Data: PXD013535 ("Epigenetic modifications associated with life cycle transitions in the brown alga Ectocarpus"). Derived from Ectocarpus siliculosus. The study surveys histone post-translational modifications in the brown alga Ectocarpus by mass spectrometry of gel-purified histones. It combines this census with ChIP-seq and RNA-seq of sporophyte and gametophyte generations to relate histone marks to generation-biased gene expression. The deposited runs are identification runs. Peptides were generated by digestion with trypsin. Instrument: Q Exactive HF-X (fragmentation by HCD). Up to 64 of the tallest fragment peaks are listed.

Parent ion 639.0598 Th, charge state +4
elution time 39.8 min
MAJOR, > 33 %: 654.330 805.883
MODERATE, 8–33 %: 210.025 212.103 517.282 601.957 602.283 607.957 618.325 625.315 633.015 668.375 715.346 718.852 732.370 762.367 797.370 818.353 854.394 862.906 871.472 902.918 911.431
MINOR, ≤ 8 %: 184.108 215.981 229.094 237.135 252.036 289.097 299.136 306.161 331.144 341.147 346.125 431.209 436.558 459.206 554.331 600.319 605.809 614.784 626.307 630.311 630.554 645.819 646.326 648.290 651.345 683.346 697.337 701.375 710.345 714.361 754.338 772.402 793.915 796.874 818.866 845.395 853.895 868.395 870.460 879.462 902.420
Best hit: KM(ox)LGATNPNSSEPGSLRGDYC(cam)IR(me), probability 75%; else KM(ox)LGATNPNSSEPGSLR(me)GDYC(cam)IR, probability 25%
Source protein: nucleoside-diphosphate kinase (Esi_0101_0041, D7FGR6) | Protein positions: 172-194 | Species: Ectocarpus siliculosus
Peak assignments, taking the likeliest candidate: y(11)^2 at 654.330 | y(14)^2 at 805.883 | b(7) at 732.370 | y(15)^2 at 862.906 | y(13)^2 at 762.367 | y(16)^3 at 607.957 | y(16)^2 at 911.431 | int NP at 212.103 | y(15)-NH3^2 at 854.394 | y(16)-NH3^2 at 902.918 | y(12)^2 at 718.852 | b(7)-CH4SO at 668.375 | y(4) at 625.315 | b(7)-NH3 at 715.346 | b(5) at 517.282 | y(6) at 797.370 | b(6) at 618.325 | b(6)-H2O at 600.319 | y(11)^3 at 436.558 | y(10)^2 at 605.809 | y(14)-H2O^2 at 796.874 | int NP-CO at 184.108 | y(11)-NH3^2 M+1 at 646.326 | y(11)-NH3^2 at 645.819 | b(7)-H2O at 714.361 | y(15)-H2O^2 at 853.895 | int PNS at 299.136 | y(12)-NH3^2 at 710.345 | b(6)-CH4SO at 554.331 | y(16)-H2O^2 at 902.420 | b(12)-H2O^2 at 614.784